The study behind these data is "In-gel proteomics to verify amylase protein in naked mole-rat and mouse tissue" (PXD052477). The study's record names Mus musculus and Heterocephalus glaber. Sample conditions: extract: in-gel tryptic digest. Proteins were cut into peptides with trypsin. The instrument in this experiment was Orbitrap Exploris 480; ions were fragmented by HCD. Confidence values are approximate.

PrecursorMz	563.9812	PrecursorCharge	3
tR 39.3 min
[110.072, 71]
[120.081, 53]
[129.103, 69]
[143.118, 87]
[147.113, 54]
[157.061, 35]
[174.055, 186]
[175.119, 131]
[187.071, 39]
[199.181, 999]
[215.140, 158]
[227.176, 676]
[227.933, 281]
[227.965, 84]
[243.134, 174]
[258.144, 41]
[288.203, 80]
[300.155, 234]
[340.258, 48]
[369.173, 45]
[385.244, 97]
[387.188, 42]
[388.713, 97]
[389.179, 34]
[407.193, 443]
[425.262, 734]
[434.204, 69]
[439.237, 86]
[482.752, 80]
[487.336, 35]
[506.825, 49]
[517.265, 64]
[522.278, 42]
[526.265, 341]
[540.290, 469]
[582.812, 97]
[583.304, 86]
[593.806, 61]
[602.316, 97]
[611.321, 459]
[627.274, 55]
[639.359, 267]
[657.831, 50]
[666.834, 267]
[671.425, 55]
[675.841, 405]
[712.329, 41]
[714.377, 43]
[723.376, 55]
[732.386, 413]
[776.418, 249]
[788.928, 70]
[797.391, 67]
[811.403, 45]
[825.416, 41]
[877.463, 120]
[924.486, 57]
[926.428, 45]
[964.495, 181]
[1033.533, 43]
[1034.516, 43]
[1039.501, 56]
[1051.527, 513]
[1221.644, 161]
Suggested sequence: LLLEGISSTHVN(deam)HLR
How sure: 99%
Elemental formula: C74H124N22O23; Share of listed intensity explained: 77%; Measured neutral mass: 1688.922 Da; Stretches of unproven order: none
Marked peaks: 110.07 [H immonium], 175.12 [y1], 187.07 [int(EG)], 199.18 [a2], 215.14 [int(LE-CO)], 227.18 [b2], 243.13 [int(LE)], 258.14 [int(GIS)], 288.20 [y2], 300.16 [int(LEG)], 340.26 [b3], 387.19 [int(EGIS)], 388.71 [y6 2+], 425.26 [y3], 439.24 [y7 2+], 482.75 [y8 2+], 517.27 [y9-H2O 2+], 522.28 [y4-H2O], 526.27 [y9 2+], 540.29 [y4], 582.81 [y10 2+], 602.32 [y11-H2O 2+], 611.32 [y11 2+], 639.36 [y5], 666.83 [y12-H2O 2+], 675.84 [y12 2+], 723.38 [y13-H2O 2+], 732.39 [y13 2+], 776.42 [y6], 788.93 [y14 2+], 877.46 [y7], 964.50 [y8], 1051.53 [y9], 1221.64 [y11]